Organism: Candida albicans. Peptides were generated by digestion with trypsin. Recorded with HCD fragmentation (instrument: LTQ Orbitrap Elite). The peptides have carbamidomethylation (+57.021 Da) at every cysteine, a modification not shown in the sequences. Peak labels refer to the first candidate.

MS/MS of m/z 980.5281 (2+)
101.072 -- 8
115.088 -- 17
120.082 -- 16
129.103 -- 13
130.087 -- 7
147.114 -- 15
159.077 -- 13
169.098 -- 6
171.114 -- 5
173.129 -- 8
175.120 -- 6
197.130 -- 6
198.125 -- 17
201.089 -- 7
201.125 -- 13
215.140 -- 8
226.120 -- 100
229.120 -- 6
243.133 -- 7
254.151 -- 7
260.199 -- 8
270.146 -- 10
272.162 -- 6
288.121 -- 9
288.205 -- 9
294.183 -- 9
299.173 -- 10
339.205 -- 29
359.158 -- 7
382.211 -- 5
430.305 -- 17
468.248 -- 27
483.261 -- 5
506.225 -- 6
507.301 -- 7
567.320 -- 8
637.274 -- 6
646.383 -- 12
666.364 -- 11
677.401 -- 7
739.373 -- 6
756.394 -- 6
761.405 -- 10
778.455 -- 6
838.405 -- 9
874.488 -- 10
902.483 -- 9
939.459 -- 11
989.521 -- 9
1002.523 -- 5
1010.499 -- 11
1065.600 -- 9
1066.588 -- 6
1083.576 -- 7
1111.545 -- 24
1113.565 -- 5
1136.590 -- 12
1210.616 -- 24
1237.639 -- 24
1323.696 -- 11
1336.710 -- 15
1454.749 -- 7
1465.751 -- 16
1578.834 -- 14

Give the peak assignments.
Q immonium = 101.072 | F immonium = 120.082 | a2 = 129.103 | y1-NH3 = 130.087 | y1 = 147.114 | b3 = 254.151 | y2 = 260.199 | internal PQI = 339.205 | b4 = 382.211 | y4 = 430.305 | internal PQIE = 468.248 | internal PQIEV = 567.320 | y6 = 646.383 | y7 = 761.405 | y8 = 874.488 | y16²⁺ = 902.483 | y9 = 989.521 | y10 = 1136.590 | y11 = 1237.639 | y12 = 1336.710 | y13 = 1465.751 | y14 = 1578.834

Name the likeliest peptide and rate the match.
GVPQIEVTFDIDTDGIIK
Confidence: 90%

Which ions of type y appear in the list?
y1, y2, y4, y6, y7, y8, y9, y10, y11, y12, y13, y14 and y16.

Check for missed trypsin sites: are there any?
No.